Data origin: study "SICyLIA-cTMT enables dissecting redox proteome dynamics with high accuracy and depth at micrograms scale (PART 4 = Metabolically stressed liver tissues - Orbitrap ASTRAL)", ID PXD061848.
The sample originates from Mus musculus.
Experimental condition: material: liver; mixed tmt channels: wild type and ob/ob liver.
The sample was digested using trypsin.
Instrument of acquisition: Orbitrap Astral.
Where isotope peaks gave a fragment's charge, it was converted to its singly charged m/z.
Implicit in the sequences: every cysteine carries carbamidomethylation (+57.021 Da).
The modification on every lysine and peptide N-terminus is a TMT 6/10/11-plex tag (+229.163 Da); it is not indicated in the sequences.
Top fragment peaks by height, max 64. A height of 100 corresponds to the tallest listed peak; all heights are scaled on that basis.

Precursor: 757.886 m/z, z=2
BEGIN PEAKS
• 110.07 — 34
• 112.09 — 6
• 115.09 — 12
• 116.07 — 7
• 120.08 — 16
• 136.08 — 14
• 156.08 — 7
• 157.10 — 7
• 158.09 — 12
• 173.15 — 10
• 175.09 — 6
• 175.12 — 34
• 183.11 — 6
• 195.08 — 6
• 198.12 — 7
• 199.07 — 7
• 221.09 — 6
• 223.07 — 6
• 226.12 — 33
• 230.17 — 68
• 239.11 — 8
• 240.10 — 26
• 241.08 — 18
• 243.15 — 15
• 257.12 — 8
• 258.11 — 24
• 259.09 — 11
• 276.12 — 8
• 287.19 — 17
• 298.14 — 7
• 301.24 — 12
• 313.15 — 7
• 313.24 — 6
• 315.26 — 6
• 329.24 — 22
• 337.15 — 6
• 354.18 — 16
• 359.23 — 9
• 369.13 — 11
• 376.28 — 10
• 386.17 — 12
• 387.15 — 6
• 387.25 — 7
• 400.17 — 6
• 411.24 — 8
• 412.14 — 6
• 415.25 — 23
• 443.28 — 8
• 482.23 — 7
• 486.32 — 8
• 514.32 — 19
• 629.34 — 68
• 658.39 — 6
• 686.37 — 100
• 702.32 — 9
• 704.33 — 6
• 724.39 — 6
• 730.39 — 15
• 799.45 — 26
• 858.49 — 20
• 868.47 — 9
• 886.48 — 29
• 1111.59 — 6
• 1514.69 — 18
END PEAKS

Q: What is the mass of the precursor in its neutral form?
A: Subtract 1.00728 from the m/z and multiply the result by 2: 1513.757 Da.

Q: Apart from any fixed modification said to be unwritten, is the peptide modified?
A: No, nothing to report.

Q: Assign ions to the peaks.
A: 276.12 y(2)+, 287.19 b(1)+, 415.25 b(2)+, 514.32 b(3)+, 686.37 b(5)+, 799.45 b(6)+, 886.48 b(7)+, 1111.59 b(9)+, 258.11 y(2)-H2O+, 259.09 y(2)-NH3+, 386.17 y(3)-H2O+, 387.15 y(3)-NH3+, 868.47 b(7)-H2O+, 387.25 a(2)+, 486.32 a(3)+, 858.49 a(7)+, 354.18 int(PQQ), 482.23 int(PQQQ), 230.17 intact tag

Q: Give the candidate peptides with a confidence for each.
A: {"GQVGDLSPQQQE": "firm"}

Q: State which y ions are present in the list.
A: y2.